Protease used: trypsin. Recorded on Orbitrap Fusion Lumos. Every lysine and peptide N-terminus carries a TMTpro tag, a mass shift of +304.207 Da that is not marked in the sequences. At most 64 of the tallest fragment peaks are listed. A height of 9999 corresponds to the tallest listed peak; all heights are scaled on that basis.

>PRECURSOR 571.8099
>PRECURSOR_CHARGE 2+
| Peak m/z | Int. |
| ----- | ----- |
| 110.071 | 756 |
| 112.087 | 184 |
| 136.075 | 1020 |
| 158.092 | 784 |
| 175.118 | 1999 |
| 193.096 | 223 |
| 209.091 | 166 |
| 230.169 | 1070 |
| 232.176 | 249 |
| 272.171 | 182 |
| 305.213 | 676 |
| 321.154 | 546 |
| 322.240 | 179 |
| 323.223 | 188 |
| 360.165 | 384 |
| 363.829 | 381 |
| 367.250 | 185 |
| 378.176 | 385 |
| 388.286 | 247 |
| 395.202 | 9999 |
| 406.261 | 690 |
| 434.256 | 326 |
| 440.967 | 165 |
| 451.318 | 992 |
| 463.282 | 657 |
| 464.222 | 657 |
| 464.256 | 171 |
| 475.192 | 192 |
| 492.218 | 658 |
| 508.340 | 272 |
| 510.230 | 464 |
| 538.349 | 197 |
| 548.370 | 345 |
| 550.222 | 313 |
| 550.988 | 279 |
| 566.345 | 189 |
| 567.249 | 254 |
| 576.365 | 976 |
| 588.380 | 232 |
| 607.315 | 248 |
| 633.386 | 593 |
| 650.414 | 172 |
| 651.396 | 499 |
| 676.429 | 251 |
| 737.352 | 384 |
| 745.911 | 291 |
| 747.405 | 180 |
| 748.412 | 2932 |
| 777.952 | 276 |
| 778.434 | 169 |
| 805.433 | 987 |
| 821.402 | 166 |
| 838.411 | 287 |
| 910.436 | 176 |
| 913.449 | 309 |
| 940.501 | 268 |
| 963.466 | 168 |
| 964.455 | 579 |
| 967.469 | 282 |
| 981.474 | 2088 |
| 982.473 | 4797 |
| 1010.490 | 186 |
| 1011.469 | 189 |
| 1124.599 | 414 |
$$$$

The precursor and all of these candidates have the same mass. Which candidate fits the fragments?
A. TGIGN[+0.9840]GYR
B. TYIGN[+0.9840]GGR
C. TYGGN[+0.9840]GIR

Result: A, TGIGN[+0.9840]GYR. For the b and y ions, the match counts are 11 for A, 3 for B and 3 for C.

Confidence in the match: 99%
Fragment ions: 175.118 y1 | 395.202 y3 | 510.230 y4 | 567.249 y5 | 737.352 y7 | 406.261 b1 | 463.282 b2 | 576.365 b3 | 633.386 b4 | 748.412 b5 | 805.433 b6 | 158.092 y1-17 | 321.154 y2-17 | 378.176 y3-17 | 492.218 y4-18 | 550.222 y5-17 | 548.370 a3 | 112.087 imm(R-17) | 136.075 imm(Y) | 305.213 tag ion